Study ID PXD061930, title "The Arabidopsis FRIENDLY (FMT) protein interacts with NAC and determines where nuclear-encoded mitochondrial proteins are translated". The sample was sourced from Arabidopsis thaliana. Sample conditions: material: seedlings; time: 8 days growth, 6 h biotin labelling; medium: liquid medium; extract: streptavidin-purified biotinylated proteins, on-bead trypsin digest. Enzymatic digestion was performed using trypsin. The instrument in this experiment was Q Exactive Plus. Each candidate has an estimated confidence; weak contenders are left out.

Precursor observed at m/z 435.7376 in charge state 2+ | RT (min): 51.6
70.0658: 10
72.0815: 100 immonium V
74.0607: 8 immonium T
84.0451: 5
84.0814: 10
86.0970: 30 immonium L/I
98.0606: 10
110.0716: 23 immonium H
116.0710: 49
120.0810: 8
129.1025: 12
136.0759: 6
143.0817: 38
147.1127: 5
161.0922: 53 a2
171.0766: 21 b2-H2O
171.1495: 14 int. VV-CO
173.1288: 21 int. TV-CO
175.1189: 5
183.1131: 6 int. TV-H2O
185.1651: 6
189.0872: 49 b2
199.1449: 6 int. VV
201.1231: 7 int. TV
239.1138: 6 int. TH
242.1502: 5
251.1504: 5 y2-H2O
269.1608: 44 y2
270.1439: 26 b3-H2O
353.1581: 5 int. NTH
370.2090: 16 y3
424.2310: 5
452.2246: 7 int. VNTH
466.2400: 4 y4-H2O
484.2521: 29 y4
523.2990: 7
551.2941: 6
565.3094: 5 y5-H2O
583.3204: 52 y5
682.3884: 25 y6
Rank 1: STVVNTHL
Confidence: near certain, 99%
Elemental formula: C37H63N11O13
Theoretical neutral mass: 869.4607 Da
Mass error: -0.0 ppm
Matched intensity: 75%
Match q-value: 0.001
Precursor neutral mass: 869.461 Da
Termini: one end was not made by the enzyme
Order taken from the database: S1-T2, H7-L8